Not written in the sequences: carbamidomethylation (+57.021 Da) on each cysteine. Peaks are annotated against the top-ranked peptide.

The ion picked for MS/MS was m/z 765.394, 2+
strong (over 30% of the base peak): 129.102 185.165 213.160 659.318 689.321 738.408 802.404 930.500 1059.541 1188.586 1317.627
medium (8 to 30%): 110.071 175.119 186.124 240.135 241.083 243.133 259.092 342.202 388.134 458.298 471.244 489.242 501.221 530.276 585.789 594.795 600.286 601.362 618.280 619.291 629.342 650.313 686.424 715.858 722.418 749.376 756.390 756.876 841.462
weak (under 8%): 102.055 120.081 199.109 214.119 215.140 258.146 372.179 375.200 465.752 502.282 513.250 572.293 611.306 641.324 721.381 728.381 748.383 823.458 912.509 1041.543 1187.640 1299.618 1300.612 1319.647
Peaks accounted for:
175.12: y1 +R
375.20: y3 +AE
489.24: y4 +N
618.28: y5 +E
689.32: y6 +A
802.40: y7 +L
930.50: y8 +K
465.75: y8(2+)
1059.54: y9 +E
530.28: y9(2+)
1188.59: y10 +E
594.80: y10(2+)
1317.63: y11 +E
659.32: y11(2+)
715.86: y12(2+) +L
213.16: b2 +VL
342.20: b3 +E
471.24: b4 +E
600.29: b5 +E
728.38: b6 +K
841.46: b7 +L
912.51: b8 +A
1041.54: b9 +E
585.79: y10-18(2+)
1299.62: y11-18
1300.61: y11-17
650.31: y11-18(2+)
823.46: b7-18
185.17: a2
572.29: a5
756.39: prec-18(2+)
756.88: prec-17(2+)
215.14: LE-28 internal
240.14: EK-18 internal
241.08: EE-18 internal
243.13: LE internal
258.15: EK internal
259.09: EE internal
372.18: LEE internal
388.13: EEE internal
501.22: LEEE internal
102.06: E immonium
Best candidate: VLEEEKLAENAER
Reliability: 0.99
Mods: none
Molecular formula: C64H108N18O25
Cleavages seen: 11 of 12
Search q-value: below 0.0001
Source protein: Ornithine aminotransferase (DPMN_067559, A0A9D3YVH1)
Protein positions: 334-346
Measured neutral mass: 1528.773 Da

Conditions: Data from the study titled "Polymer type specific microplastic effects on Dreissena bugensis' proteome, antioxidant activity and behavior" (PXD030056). Taxonomy: Dreissena rostriformis bugensis. Sample details: material: digestive gland. Proteins were proteolysed with trypsin. The mass spectrometer was Q Exactive HF-X.